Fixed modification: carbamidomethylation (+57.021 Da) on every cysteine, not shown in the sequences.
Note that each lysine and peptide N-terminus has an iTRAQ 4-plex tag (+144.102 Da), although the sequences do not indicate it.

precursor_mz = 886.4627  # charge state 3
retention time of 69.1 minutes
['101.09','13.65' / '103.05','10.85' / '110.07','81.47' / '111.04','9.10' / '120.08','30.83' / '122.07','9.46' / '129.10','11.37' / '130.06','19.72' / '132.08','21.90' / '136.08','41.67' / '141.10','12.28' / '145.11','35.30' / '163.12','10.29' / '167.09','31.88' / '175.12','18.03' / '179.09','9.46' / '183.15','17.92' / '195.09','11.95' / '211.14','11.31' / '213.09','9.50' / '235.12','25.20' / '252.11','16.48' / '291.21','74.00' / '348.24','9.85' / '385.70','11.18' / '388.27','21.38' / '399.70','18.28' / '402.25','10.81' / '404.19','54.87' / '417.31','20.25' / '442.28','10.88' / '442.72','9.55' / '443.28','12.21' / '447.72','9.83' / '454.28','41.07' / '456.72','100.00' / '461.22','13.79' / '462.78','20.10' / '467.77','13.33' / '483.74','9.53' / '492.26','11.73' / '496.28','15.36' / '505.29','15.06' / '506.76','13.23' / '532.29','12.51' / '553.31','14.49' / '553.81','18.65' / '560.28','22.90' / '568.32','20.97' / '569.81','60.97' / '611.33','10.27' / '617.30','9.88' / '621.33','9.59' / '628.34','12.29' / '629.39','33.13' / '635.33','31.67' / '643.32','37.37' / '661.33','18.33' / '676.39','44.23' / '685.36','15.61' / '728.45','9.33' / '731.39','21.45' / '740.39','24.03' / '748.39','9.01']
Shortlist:
1) KPDVSHGEMVSGFGPIYNYK - 99%
PTMs: only the fixed ones
Chemical formula: C113[13C]9H185N28[15N]3O33S
Bond coverage: 10 of 19
Source protein: C4b-binding protein alpha chain (C4BPA, P04003)
Location: 241-260
Explained peaks:
mz,ion
110.07,Imm-H
120.08,Imm-F
136.08,Imm-Y
145.11,tag ion
291.21,y_1
417.31,b_1
454.28,y_2
467.77,b_6-H2O++
496.28,b_7-H2O++
505.29,b_7++
568.32,y_3
569.81,b_8++
629.39,b_3
635.33,b_9++
728.45,b_4
731.39,y_4

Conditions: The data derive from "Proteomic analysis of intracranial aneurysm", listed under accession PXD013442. The sample was sourced from Homo sapiens. The sample: material: brain vessel tissue; groups in itraq mix: control and three intracranial aneurysm subgroups (pooled). The digest was prepared with trypsin. Run on LTQ Orbitrap, fragmented with HCD.